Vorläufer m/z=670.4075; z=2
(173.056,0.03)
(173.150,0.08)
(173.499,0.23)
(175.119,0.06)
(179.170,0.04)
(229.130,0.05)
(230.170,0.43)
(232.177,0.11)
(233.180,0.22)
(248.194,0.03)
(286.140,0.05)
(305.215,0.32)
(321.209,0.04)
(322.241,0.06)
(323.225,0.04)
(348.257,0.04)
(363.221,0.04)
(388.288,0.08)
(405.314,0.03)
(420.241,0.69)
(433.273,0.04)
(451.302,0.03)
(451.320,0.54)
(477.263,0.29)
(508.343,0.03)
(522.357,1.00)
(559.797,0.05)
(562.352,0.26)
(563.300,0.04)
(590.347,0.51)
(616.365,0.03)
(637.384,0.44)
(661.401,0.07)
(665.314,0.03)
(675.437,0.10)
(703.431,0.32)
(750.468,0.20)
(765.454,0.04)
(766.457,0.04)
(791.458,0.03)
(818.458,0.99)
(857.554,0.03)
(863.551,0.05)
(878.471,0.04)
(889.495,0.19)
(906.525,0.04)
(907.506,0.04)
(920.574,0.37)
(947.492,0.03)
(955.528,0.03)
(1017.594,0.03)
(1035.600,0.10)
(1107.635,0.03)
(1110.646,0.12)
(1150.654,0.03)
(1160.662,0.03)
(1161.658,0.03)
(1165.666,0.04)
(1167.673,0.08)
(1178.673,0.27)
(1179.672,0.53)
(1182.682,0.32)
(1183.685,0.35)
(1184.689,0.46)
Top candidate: (+304.21)-DGLLDAK(+304.21)
Certainty: high, 98%
Chemical formula: C47[13C]14H104N10[15N]4O18 | Calculated monoisotopic mass: 1338.8004 Da | Precursor error: +0.0 ppm | Matched intensity: 58% | Bond coverage: 6 of 6 | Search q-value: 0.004 | From protein: Choline/ethanolamine kinase (Chkb, O54783) | Protein positions: 21-27
Marked peaks:
(173.056,0.03) (?)
(173.150,0.08) (?)
(173.499,0.23) (?)
(175.119,0.06) (?)
(179.170,0.04) (?)
(229.130,0.05) (?)
(230.170,0.43) (?)
(232.177,0.11) (?)
(233.180,0.22) (?)
(248.194,0.03) (?)
(286.140,0.05) (?)
(305.215,0.32) (whole tag)
(321.209,0.04) (?)
(322.241,0.06) (?)
(323.225,0.04) (?)
(348.257,0.04) (?)
(363.221,0.04) (?)
(388.288,0.08) (?)
(405.314,0.03) (?)
(420.241,0.69) (b1)
(433.273,0.04) (?)
(451.302,0.03) (?)
(451.320,0.54) (y1)
(477.263,0.29) (b2)
(508.343,0.03) (?)
(522.357,1.00) (y2)
(559.797,0.05) (?)
(562.352,0.26) (a3)
(563.300,0.04) (?)
(590.347,0.51) (b3)
(616.365,0.03) (?)
(637.384,0.44) (y3)
(661.401,0.07) (parent-H2O++)
(665.314,0.03) (?)
(675.437,0.10) (a4)
(703.431,0.32) (b4)
(750.468,0.20) (y4)
(765.454,0.04) (?)
(766.457,0.04) (?)
(791.458,0.03) (?)
(818.458,0.99) (b5)
(857.554,0.03) (?)
(863.551,0.05) (y5)
(878.471,0.04) (?)
(889.495,0.19) (b6)
(906.525,0.04) (?)
(907.506,0.04) (?)
(920.574,0.37) (y6)
(947.492,0.03) (?)
(955.528,0.03) (?)
(1017.594,0.03) (?)
(1035.600,0.10) (?)
(1107.635,0.03) (?)
(1110.646,0.12) (?)
(1150.654,0.03) (?)
(1160.662,0.03) (?)
(1161.658,0.03) (?)
(1165.666,0.04) (?)
(1167.673,0.08) (?)
(1178.673,0.27) (?)
(1179.672,0.53) (?)
(1182.682,0.32) (?)
(1183.685,0.35) (?)
(1184.689,0.46) (?)

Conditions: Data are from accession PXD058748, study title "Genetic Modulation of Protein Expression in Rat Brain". Organism: Rattus norvegicus. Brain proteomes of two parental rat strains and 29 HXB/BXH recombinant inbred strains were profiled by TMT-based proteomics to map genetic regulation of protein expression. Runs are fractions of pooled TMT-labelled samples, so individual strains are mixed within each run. The sample: material: whole brain. The peptides result from digestion with trypsin. MS2 spectra: HCD, acquired on Orbitrap Fusion.